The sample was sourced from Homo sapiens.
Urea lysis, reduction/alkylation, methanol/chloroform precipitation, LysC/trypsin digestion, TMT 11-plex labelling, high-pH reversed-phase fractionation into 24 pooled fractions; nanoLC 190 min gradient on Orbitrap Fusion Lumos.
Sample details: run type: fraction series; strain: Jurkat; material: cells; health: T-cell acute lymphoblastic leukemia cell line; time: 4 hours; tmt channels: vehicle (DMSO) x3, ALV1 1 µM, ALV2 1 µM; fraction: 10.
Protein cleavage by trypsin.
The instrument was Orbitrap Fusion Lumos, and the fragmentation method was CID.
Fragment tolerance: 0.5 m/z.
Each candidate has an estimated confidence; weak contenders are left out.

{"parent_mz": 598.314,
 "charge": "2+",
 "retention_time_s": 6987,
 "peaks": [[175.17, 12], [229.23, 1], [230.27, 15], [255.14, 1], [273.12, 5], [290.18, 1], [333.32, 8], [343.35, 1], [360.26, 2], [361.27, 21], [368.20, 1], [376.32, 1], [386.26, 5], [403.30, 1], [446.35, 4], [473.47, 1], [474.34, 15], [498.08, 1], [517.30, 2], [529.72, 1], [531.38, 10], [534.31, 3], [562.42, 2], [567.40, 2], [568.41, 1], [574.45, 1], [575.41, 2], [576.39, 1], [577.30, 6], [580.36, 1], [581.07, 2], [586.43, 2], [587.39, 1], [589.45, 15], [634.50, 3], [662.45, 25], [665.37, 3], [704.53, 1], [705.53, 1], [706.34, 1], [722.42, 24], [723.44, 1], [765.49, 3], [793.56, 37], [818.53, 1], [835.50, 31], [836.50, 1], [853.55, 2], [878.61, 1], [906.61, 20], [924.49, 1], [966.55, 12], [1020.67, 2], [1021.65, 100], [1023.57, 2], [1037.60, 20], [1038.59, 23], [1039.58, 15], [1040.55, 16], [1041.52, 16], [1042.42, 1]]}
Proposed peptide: [TMT6plex]-MIGMMLDR
Estimated probability: 99%
Mods: a TMT 6/10/11-plex tag on the N-terminus | Calculated mass: 1194.6126 Da | Explained intensity: 67% | Source protein: WD repeat-containing protein 36 (WDR36, Q8NI36) | Species: Homo sapiens | Measured neutral mass: 1194.613 Da | Residues whose order the peaks leave open: none
Peak labels: 175.17: y1; 534.31: y4; 665.37: y5; 722.42: y6; 835.50: y7; 361.27: b1; 474.34: b2; 531.38: b3; 662.45: b4; 793.56: b5; 906.61: b6; 1021.65: b7; 273.12: y2-NH3; 386.26: y3-NH3; 333.32: a1; 446.35: a2; 634.50: a4; 765.49: a5; 589.45: parent-H2O++; 723.44: y6 iso1; 836.50: y7 iso1